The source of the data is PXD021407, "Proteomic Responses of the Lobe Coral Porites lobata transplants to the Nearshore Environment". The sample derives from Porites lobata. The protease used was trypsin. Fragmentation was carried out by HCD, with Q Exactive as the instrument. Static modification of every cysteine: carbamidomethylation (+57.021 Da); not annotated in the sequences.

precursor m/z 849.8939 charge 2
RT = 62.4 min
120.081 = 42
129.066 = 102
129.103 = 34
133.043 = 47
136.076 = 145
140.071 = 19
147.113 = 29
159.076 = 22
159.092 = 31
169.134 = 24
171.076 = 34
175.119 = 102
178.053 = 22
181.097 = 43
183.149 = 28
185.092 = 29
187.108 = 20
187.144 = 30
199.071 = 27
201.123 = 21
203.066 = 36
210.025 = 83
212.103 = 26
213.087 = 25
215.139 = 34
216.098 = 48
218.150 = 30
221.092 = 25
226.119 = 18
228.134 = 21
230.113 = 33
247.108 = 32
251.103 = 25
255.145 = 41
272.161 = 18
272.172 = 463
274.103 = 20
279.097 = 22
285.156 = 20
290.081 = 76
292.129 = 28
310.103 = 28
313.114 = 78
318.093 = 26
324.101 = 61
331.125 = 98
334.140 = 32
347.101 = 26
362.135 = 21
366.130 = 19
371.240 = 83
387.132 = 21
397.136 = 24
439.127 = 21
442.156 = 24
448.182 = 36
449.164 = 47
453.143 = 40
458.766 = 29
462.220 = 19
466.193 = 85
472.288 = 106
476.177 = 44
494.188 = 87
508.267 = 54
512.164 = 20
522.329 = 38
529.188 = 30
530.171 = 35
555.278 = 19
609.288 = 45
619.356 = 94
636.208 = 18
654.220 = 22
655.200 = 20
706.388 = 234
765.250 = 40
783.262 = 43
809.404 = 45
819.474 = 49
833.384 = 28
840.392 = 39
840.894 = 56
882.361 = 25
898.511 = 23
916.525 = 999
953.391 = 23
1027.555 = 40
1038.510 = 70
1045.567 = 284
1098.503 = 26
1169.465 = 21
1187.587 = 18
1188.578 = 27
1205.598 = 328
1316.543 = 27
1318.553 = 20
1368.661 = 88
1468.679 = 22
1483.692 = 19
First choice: GASDYCEPISFTVPR
Match confidence: confident, 99%
Modifications: only the fixed ones; Molecular formula: C74H111N19O25S; Monoisotopic mass: 1697.7719 Da; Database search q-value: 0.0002; Neutral mass: 1697.773 Da; Residues whose order the peaks leave open: G1-A2
Ion assignments: 175.119 y1 | 272.172 y2 | 371.240 y3 | 472.288 y4 | 619.356 y5 | 706.388 y6 | 819.474 y7 | 916.525 y8 | 458.766 y8++ | 1045.567 y9 | 1205.598 y10 | 1368.661 y11 | 1483.692 y12 | 129.066 b2 | 216.098 b3 | 331.125 b4 | 494.188 b5 | 654.220 b6 | 783.262 b7 | 255.145 y2-NH3 | 898.511 y8-H2O | 1027.555 y9-H2O | 1187.587 y10-H2O | 1188.578 y10-NH3 | 313.114 b4-H2O | 476.177 b5-H2O | 636.208 b6-H2O | 765.250 b7-H2O | 466.193 a5 | 840.894 parent-H2O++ | 159.076 int. AS | 201.123 int. IS | 203.066 int. SD | 251.103 int. DY-CO | 274.103 int. ASD | 279.097 int. DY | 290.081 int. CE | 324.101 int. YC | 366.130 int. SDY | 387.132 int. CEP | 439.127 int. DYC | 453.143 int. YCE | 120.081 Imm-F | 133.043 Imm-C(cam) | 136.076 Imm-Y